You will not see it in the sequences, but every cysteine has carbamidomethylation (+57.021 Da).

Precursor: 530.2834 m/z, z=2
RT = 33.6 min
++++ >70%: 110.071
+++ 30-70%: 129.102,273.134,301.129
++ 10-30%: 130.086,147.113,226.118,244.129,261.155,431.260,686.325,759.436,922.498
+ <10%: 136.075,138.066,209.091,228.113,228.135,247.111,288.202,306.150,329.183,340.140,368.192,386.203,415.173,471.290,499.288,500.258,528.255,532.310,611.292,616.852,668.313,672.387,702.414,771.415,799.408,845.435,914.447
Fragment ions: y1 147.113, y2 261.155, y4 431.260, y5 532.310, y7 702.414, y8 759.436, y9 922.498, b2 301.129, b4 415.173, b5 528.255, b7 686.325, b8 799.408, y1-H2O 129.102, y1-NH3 130.086, y2-NH3 244.129, b3-H2O 340.140, b6-H2O 611.292, b6-H2O++ 306.150, b7-H2O 668.313, a2 273.134, a5 500.258, a8 771.415, int LN 228.135, int GGLT 329.183, int TGLN 386.203, imm H 110.071, imm Y 136.075
Match: HYGGLTGLNK [99%]
Modified residues: none | Precursor error: +1.3 ppm | Intensity explained: 84% | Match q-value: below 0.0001 | Order taken from the database: none

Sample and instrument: This sample is of Homo sapiens origin. Recorded for this sample: strain: VCaP; material: prostate cancer cell line. Protein digestion was performed with trypsin. Instrument: Q Exactive Plus; fragmentation: HCD.